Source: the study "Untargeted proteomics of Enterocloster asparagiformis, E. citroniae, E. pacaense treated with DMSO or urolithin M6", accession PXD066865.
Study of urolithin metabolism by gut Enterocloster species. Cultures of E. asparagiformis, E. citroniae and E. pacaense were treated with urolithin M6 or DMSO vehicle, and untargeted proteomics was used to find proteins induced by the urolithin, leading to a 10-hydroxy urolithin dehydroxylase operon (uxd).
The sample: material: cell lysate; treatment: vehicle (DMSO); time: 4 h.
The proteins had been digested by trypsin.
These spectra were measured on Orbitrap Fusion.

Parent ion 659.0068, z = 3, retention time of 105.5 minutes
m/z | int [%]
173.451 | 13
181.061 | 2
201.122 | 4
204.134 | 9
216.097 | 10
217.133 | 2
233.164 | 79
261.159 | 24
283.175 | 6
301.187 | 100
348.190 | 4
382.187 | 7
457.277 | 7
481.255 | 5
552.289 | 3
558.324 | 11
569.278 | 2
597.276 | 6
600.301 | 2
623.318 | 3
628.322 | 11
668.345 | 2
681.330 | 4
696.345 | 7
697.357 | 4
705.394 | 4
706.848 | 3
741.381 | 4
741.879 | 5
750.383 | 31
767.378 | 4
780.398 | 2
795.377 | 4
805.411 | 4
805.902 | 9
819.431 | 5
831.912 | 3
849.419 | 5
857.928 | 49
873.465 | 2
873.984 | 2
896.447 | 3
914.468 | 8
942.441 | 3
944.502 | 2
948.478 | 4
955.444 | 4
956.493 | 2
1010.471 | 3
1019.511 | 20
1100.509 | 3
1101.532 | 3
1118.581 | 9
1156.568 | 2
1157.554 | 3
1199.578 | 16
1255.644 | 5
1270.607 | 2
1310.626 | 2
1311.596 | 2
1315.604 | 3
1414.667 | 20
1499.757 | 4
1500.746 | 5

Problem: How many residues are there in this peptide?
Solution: Length: 18 residues.

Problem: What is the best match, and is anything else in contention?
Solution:
1. FLSQPFHVAENFTGVPGK (99%)

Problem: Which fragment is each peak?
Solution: internal LS at 201.122; y2 at 204.134; internal SQ at 216.097; a2 at 233.164; b2 at 261.159; y3-18 at 283.175; y3 at 301.187; b3 at 348.190; internal PFH at 382.187; y5 at 457.277; internal PFHV at 481.255; internal PFHVA at 552.289; y6 at 558.324; y12^2 at 628.322; internal PFHVAE at 681.330; y7 at 705.394; y14-18^2 at 741.381; y14-17^2 at 741.879; y14^2 at 750.383; y15-18^2 at 805.411; y15-17^2 at 805.902; y8 at 819.431; y16-17^2 at 849.419; y16^2 at 857.928; y17^2 at 914.468; y9 at 948.478; b8 at 956.493; y10 at 1019.511; y11 at 1118.581; b10 at 1156.568; y12 at 1255.644; b11 at 1270.607; y14 at 1499.757